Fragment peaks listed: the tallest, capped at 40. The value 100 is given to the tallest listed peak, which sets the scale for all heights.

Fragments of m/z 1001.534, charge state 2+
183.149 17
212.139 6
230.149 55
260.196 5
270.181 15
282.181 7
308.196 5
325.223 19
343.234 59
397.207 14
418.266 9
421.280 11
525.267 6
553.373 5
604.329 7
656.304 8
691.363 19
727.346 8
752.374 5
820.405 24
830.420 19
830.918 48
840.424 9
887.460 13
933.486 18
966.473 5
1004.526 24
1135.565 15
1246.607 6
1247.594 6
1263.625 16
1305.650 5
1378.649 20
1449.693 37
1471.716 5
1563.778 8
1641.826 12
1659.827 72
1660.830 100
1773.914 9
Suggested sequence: TKIPIADQMAIESGESALK
How sure: very high
Modified residues: none
Calculated mass: 2001.0452 Da
Explained intensity: 78%
Bonds covered: 13 of 18
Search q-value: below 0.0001
Source protein: Phosphoribosylaminoimidazole carboxylase (SMACR_02914, A0A8S9A0F3)
Taxon: Sordaria macrospora
Precursor neutral mass: 2001.053 Da
Stretches of unproven order: T1-K2, P4-I5, G14-E15, S16-A17, L18-K19
What each peak is: 212.14 [b2-H2O] | 230.15 [b2] | 260.20 [y2] | 282.18 [PIA internal] | 325.22 [b3-H2O] | 343.23 [b3] | 397.21 [PIAD internal] | 418.27 [y4] | 525.27 [PIADQ internal] | 553.37 [b5] | 604.33 [y6] | 656.30 [PIADQM internal] | 691.36 [y7] | 820.41 [y8] | 830.42 [y16++] | 933.49 [y9] | 1004.53 [y10] | 1135.57 [y11] | 1246.61 [y12-NH3] | 1263.63 [y12] | 1378.65 [y13] | 1449.69 [y14] | 1641.83 [y16-H2O] | 1659.83 [y16] | 1660.83 [y16 M+1]

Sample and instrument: Derived from Sordaria macrospora. Recorded for this sample: strain: R19027 (wild type); genotype: wild type; genome: PRJNA391581; material: mycelium; time: 7 days; medium: BMM liquid medium; method: trypsin digestion, pH 8. The protease here was trypsin.